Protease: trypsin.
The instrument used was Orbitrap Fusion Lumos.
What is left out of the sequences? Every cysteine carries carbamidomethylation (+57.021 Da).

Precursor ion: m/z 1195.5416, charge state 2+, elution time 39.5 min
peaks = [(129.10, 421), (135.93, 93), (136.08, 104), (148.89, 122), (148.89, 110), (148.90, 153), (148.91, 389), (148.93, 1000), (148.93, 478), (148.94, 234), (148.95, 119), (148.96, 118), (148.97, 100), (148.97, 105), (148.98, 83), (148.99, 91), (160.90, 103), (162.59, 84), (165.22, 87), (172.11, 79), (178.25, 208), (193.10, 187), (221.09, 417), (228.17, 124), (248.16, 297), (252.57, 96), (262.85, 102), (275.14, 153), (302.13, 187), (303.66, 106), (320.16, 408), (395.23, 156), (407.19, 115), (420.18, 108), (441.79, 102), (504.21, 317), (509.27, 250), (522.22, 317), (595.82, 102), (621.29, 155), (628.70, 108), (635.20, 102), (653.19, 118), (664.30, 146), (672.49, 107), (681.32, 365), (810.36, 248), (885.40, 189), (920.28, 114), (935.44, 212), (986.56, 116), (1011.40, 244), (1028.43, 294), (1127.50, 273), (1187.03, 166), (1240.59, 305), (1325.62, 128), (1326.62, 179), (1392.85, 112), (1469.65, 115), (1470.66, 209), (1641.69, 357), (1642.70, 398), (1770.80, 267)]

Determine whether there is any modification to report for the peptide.
Yes, report dioxidation on W14.

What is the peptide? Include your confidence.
{"GYVSDVKGDNDLVW[Dioxidation]EGDNFTK": 0.90}

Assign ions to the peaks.
- 129.10: y1-H2O
- 136.08: immonium Y
- 193.10: a2
- 221.09: b2
- 228.17: int VK
- 248.16: y2
- 302.13: int VSD
- 320.16: b3
- 395.23: y3
- 407.19: b4
- 504.21: b5-H2O
- 509.27: y4
- 522.22: b5
- 621.29: b6
- 664.30: y6-NH3
- 681.32: y6
- 810.36: y7
- 885.40: y15²⁺
- 1011.40: y8-NH3
- 1028.43: y8
- 1127.50: y9
- 1187.03: p-NH3²⁺
- 1240.59: y10
- 1469.65: y12
- 1641.69: y14
- 1642.70: y14 isotope

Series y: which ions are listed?
y2, y3, y4, y6, y7, y8, y9, y10, y12, y14 and y15.